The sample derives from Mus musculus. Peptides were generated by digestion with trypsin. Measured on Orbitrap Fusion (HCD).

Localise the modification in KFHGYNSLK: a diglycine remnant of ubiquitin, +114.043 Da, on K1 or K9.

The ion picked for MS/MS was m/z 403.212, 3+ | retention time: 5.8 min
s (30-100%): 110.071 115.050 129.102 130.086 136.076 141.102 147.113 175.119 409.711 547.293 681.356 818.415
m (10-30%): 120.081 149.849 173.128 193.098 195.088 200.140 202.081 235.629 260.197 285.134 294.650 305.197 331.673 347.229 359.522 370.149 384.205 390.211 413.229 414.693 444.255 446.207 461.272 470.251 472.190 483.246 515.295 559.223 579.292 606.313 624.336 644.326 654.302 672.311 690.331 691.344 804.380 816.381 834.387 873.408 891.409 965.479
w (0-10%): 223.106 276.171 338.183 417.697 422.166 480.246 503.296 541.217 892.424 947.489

For y1 at 147.113, y6 at 681.356 and y7 at 818.415, K1 gives a match and placement on K9 gives none. The modified site is K1, giving K(gg)FHGYNSLK.

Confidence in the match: 99%
Fragment ions:
147.113: y1
260.197: y2
347.229: y3
461.272: y4
624.336: y5
681.356: y6
818.415: y7
409.711: y7²⁺
965.479: y8
483.246: y8²⁺
390.211: b2
129.102: y1-H2O
130.086: y1-NH3
195.088: internal HG
202.081: internal NS
285.134: internal FH
422.166: internal GYNS
110.071: imm H
120.081: imm F
136.076: imm Y